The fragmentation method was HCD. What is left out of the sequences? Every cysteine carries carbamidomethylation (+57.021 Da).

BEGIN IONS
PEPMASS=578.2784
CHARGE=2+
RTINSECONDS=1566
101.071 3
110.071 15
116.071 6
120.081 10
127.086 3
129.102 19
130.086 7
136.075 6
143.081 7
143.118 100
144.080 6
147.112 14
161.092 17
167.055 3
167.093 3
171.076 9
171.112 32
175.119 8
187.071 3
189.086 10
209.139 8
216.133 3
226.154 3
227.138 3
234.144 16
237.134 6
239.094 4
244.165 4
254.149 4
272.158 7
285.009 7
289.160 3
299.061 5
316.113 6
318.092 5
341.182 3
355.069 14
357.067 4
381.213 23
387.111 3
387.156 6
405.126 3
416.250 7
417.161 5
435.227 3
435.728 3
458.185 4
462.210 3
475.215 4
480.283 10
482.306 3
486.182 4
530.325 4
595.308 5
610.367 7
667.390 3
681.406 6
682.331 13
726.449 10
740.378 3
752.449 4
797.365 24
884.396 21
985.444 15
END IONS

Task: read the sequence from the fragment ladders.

Precursor m/z = 578.2784, charge = 2+, neutral mass = 1154.542 Da.

The y series goes from the C-terminus, and its starting value is water plus a proton (19.018):
y1 147.112: +128.094 = K
y2 234.144: +87.032 = S
y3 381.213: +147.069 = F
y4 480.283: +99.070 = V
y5 595.308: +115.025 = D
y7 797.365: +202.057 = tentatively D + S, order unknown
y8 884.396: +87.031 = S
y9 985.444: +101.048 = T
How far from the last y ion to MH+? 170.11 = tentatively A + V, or G + L/I, order unknown

From a start of one proton (1.007), the b ions read from the N-terminal end:
b2 171.112: +170.105 = tentatively A + V, or G + L/I, order unknown
b3 272.158: +101.046 = T

Result: [170.105 Da]TS[202.057 Da]DVFSK, incomplete where a mass is shown.

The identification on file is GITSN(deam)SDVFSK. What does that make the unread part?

Gap 170.105 -> GI (170.106)
Gap 202.057 -> N(deam)S (202.059)
Whole peptide: calculated 1154.546 Da, measured 1154.542.

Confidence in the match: confident, 99%
Peak annotations: 120.08 -> imm F, 129.10 -> y1-H2O, 130.09 -> y1-NH3, 143.12 -> a2, 147.11 -> y1, 161.09 -> int. TS-CO, 171.08 -> int. TS-H2O, 171.11 -> b2, 189.09 -> int. TS, 216.13 -> y2-H2O, 234.14 -> y2, 244.17 -> a3, 254.15 -> b3-H2O, 272.16 -> b3, 318.09 -> int. N(deam)SD, 341.18 -> b4-H2O, 381.21 -> y3, 405.13 -> int. SN(deam)SD, 417.16 -> int. N(deam)SDV, 480.28 -> y4, 595.31 -> y5, 797.37 -> y7, 884.40 -> y8, 985.44 -> y9